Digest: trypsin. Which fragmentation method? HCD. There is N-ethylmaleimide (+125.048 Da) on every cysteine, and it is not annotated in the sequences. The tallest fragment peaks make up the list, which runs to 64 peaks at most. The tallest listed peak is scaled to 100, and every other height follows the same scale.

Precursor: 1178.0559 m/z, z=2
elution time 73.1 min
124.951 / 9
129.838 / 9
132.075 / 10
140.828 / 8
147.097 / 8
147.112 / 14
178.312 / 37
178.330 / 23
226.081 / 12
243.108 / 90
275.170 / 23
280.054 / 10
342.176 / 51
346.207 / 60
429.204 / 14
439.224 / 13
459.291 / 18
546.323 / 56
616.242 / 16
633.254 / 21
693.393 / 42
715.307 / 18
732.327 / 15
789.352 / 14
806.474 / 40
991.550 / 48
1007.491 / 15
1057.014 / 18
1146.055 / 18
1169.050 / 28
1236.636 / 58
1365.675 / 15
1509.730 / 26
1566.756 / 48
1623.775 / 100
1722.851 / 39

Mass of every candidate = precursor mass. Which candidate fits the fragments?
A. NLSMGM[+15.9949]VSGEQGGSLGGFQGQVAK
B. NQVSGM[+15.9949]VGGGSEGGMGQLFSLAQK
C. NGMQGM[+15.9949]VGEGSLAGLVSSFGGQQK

Answer: B (NQVSGM[+15.9949]VGGGSEGGMGQLFSLAQK).

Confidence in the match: 99%
What each peak is: 1623.78 = y17 | 243.11 = b2 | 346.21 = y3 | 1236.64 = y12 | 546.32 = y5 | 342.18 = b3 | 1566.76 = y16 | 991.55 = y9 | 693.39 = y6 | 806.47 = y7 | 1722.85 = y18 | 1169.05 = prec-H2O(2+) | 1509.73 = y15 | 275.17 = y2 | 633.25 = b6 | 715.31 = b7-NH3 | 1146.06 = prec-CH4SO(2+) | 459.29 = y4 | 1057.01 = y22(2+) | 616.24 = b6-NH3 | 732.33 = b7 | 1365.68 = y13 | 147.11 = y1 | 789.35 = b8 | 429.20 = b4 | 226.08 = b2-NH3